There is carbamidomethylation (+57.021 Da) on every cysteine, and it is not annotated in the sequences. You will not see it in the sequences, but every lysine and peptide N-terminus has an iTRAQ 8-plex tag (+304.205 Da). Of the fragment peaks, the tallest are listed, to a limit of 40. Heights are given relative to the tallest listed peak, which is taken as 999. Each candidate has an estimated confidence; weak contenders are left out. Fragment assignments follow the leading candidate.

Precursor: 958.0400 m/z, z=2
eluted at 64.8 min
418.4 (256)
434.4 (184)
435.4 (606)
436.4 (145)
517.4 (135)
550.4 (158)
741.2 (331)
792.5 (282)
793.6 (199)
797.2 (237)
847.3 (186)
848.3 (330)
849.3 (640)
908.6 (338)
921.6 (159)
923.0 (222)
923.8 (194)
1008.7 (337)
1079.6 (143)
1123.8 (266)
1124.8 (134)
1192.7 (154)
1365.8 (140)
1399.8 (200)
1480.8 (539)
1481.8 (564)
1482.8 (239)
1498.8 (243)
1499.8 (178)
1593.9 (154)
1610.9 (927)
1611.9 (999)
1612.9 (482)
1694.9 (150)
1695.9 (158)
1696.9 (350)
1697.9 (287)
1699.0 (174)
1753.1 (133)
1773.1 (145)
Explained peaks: y3-NH3 = 418.4; b1 = 434.4; y3 = 435.4; y3 13C = 436.4; y4 = 550.4; b7 2+ = 741.2; y6 = 792.5; y7 = 921.6; b4 = 1123.8; b4 13C = 1124.8; b6 = 1365.8; b7 = 1480.8; y9 = 1481.8; y9 13C = 1482.8
First choice: EKQELEDFLR (prob. 99%)
Elemental formula: C71[13C]14H139N21[15N]2O26; Monoisotopic mass: 1914.0672 Da; Matched intensity: 34%; Protein match: Rab GTPase-binding effector protein 1 (Rabep1, O35550); Residues: 577-586; Order not fixed by the main ion series: K2-Q3, L5-E6, F8-R10

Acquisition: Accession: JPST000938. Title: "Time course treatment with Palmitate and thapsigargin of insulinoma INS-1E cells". The biological source of the sample is Rattus rattus. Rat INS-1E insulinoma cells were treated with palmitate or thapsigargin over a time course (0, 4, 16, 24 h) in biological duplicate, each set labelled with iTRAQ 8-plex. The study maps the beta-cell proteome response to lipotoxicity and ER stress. Experimental condition: material: INS-1E insulinoma cells; strain: INS-1E. Proteins were digested with trypsin. Acquired on LTQ Orbitrap Velos with CID. Low-resolution MS/MS; allow 0.5 m/z on fragment masses.